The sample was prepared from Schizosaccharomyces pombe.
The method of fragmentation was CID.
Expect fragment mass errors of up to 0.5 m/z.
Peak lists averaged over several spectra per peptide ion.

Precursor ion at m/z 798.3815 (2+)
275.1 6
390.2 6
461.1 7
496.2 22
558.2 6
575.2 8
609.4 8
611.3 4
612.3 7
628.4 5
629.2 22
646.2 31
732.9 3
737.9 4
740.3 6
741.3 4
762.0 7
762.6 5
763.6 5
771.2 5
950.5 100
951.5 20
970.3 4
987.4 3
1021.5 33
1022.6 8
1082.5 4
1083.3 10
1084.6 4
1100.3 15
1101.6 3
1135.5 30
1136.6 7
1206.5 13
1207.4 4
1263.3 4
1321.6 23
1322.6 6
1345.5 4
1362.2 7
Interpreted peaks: b2 at 275.1 | b3 at 390.2 | b4 at 461.1 | y4 at 496.2 | b5-NH3 at 558.2 | b5 at 575.2 | y5 at 609.4 | b6-NH3 at 629.2 | b6 at 646.2 | y6 at 740.3 | y8 at 950.5 | y8 isotope at 951.5 | b9-NH3 at 970.3 | b9 at 987.4 | y9 at 1021.5 | y9 isotope at 1022.6 | b10-H2O at 1082.5 | b10-NH3 at 1083.3 | b10 at 1100.3 | y10 at 1135.5 | y10 isotope at 1136.6 | y11 at 1206.5 | y11 isotope at 1207.4 | y12 at 1321.6 | y12 isotope at 1322.6 | b12-NH3 at 1345.5
Putative IDs:
1) NC[+57.0215]DANAPLMIYVSK (99%)
Modified residues: carbamidomethylation on C2 | Intensity explained: 86% | Bonds covered: 8 of 13 | Order not shown by the fragments: N1-C2, P7-L8, Y11-K14